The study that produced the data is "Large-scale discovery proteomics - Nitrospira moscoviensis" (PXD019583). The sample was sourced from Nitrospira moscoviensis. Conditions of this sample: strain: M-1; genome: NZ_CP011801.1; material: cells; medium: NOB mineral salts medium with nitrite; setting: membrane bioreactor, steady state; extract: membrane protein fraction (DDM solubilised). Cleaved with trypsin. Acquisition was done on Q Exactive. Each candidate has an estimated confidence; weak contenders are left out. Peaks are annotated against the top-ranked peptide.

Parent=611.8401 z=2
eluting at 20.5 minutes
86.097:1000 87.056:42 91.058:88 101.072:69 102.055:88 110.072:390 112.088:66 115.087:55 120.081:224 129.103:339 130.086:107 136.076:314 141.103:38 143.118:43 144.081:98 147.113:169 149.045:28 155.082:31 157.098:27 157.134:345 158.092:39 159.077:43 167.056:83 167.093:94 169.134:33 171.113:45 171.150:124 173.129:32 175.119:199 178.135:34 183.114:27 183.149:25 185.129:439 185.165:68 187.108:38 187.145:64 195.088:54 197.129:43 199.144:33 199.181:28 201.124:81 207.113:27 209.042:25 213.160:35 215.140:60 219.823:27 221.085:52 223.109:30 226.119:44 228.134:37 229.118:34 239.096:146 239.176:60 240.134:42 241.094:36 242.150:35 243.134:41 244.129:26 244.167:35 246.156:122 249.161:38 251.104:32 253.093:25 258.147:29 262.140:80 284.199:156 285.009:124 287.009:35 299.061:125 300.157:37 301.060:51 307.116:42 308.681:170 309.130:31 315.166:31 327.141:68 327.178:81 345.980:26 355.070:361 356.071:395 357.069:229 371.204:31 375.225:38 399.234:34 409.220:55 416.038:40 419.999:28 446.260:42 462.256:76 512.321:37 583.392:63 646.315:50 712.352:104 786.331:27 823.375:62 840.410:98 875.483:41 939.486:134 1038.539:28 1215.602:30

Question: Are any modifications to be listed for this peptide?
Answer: No reportable modification.

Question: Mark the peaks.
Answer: 86.097 imm(L/I); 101.072 imm(Q); 129.103 y1-H2O; 130.086 y1-NH3; 136.076 imm(Y); 147.113 y1; 157.134 a2; 185.129 b2; 244.129 y2-H2O; 262.140 y2; 284.199 b3; 315.166 internal-VQS; 375.225 y3; 462.256 y4; 712.352 y6; 823.375 y7-NH3; 840.410 y7; 939.486 y8; 1038.539 y9

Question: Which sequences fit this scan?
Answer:
- ALVVQSYSIDK (confidence 0.99)

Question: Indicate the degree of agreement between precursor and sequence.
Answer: Taking 611.8375 as the calculated m/z, the error equals +4.2 ppm.

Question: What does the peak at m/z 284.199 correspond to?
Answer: That peak, m/z 284.199, is b3: the first 3 residues (ALV), charge 1+.